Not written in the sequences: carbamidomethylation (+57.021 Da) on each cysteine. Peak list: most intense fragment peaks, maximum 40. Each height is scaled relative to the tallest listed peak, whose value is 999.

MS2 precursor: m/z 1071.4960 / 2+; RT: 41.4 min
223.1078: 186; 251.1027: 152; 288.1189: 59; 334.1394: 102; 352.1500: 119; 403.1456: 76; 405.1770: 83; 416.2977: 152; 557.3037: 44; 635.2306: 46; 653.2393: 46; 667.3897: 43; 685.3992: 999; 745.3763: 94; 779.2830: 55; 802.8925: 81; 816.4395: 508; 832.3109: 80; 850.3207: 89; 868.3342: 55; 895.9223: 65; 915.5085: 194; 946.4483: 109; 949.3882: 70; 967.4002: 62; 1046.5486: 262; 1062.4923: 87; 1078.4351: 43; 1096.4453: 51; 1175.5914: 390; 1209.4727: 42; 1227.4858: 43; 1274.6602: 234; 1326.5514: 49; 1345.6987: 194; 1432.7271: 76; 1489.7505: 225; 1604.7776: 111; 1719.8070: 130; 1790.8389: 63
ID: SYTADDGSAVEMVMPGDRIK [confident, 99%]
Elemental formula: C89H144N24O33S2; Precursor error: +0.3 ppm; Explained intensity: 98%; Backbone bonds with an ion: 14 of 19; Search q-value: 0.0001; Protein's organism: Synechocystis sp.; Order not shown by the fragments: S1-Y2, P15-D17, R18-K20
Annotated peaks: 223.11 a2, 251.10 b2, 288.12 internal TAD, 334.14 b3-H2O, 352.15 b3, 403.15 internal TADD, 405.18 b4-H2O, 416.30 y3, 635.23 b6-H2O, 653.24 b6, 667.39 y6-H2O, 685.40 y6, 745.38 y14++, 779.28 b8-H2O, 802.89 y15++, 816.44 y7, 850.32 b9-H2O, 868.33 b9, 895.92 y17++, 915.51 y8, 946.45 y18++, 949.39 b10-H2O, 967.40 b10, 1046.55 y9, 1062.49 precursor-H2O++, 1078.44 b11-H2O, 1096.45 b11, 1175.59 y10, 1209.47 b12-H2O, 1227.49 b12, 1274.66 y11, 1326.55 b13, 1345.70 y12, 1432.73 y13, 1489.75 y14, 1604.78 y15, 1719.81 y16, 1790.84 y17

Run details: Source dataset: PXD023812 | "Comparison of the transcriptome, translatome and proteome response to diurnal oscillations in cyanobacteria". The material is from Synechocystis sp. PCC 6803 substr. GT-I. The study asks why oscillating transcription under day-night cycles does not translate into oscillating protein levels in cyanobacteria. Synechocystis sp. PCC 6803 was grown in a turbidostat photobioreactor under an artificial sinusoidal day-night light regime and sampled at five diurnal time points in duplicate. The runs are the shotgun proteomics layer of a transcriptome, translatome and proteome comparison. Sample conditions: strain: PCC 6803 substrain GT-I; material: cells; medium: BG-11; setting: turbidostat photobioreactor, artificial day-night light regime, 7% CO2. Digest: trypsin. The measurements used Q Exactive HF as the mass spectrometer and HCD for fragmentation.